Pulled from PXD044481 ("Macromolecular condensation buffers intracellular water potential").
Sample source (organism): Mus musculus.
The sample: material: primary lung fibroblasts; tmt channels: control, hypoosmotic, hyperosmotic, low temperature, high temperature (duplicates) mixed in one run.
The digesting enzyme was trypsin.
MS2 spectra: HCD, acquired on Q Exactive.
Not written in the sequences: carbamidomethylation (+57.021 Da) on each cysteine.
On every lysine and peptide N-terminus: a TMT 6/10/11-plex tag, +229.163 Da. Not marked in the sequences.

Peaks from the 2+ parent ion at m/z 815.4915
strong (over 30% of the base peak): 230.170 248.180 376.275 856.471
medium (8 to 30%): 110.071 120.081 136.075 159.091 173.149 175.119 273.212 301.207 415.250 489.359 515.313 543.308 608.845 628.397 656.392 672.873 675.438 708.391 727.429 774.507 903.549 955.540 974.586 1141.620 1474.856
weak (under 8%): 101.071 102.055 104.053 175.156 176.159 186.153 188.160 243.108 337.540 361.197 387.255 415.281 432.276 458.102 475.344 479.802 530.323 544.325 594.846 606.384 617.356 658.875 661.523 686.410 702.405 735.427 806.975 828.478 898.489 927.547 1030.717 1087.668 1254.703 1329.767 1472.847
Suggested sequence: ANQLAEVWLK, probability 99%
PTMs: only the fixed ones | Cleavages seen: 9 of 9 | Protein match: Myoferlin (Myof, Q69ZN7) | Position in protein: 671-680 | Specificity: one end was not made by the enzyme | Stretches of unproven order: none
Assigned peaks:
imm. Q: 101.071
imm. E: 102.055
imm. W: 159.091
tag ion: 230.170
int NQ: 243.108
a1: 273.212
b1: 301.207
y1: 376.275
a2: 387.255
b2: 415.250
y2: 489.359
a3: 515.313
b3: 543.308
a4: 628.397
b4: 656.392
y3: 675.438
b5: 727.429
y4: 774.507
prec-NH3^2+: 806.975
a6: 828.478
b6: 856.471
y5: 903.549
a7: 927.547
b7: 955.540
y6: 974.586
y7: 1087.668
b8: 1141.620
b9: 1254.703
y9: 1329.767